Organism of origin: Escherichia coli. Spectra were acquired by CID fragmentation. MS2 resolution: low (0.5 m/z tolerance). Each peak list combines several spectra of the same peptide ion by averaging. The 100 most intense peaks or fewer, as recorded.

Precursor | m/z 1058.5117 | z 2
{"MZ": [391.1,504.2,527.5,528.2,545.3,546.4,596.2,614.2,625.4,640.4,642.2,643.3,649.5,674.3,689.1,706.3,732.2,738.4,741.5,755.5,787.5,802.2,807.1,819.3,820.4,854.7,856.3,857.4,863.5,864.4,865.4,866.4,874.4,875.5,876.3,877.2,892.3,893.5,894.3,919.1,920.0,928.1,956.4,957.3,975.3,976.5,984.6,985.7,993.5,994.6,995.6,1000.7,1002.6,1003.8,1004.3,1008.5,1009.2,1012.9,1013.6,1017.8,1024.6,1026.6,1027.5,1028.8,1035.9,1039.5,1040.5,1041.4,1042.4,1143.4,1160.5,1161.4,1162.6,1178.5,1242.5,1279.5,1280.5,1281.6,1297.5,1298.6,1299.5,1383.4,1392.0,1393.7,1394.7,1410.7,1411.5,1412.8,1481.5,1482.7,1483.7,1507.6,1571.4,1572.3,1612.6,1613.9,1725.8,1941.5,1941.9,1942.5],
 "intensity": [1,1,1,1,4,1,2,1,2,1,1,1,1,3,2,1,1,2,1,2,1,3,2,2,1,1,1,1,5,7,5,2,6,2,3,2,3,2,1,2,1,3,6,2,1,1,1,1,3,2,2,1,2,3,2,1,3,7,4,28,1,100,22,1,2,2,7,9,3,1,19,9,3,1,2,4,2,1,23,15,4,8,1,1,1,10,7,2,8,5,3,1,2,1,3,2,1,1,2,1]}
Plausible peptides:
1. M[Oxidation]NELMALHTGQSLEQIER	confident, 99%
PTMs: oxidation on M1 | Chemical formula: C87H146N26O31S2 | Backbone bonds with an ion: 9 of 17 | Protein match: ATP-dependent Clp protease proteolytic subunit (clpP, P0A6G7) | Residues: 163-180 | Taxon: Escherichia coli
Annotation: [(1297.5, "y11"), (1160.5, "y10"), (1298.6, "y11 isotope"), (1410.7, "y12"), (1161.4, "y10 isotope"), (1041.4, "y9-H2O"), (1411.5, "y12 isotope"), (1040.5, "b9-NH3"), (874.4, "y7"), (956.4, "b8"), (863.5, "y15^2+"), (1279.5, "y11-H2O"), (545.3, "y4"), (928.1, "y16^2+"), (674.3, "y5"), (802.2, "b7-NH3"), (875.5, "y7 isotope"), (919.1, "y16-H2O^2+"), (1039.5, "b9-H2O"), (689.1, "b6-NH3"), (1941.9, "b17"), (957.3, "b8 isotope"), (546.4, "y4 isotope")]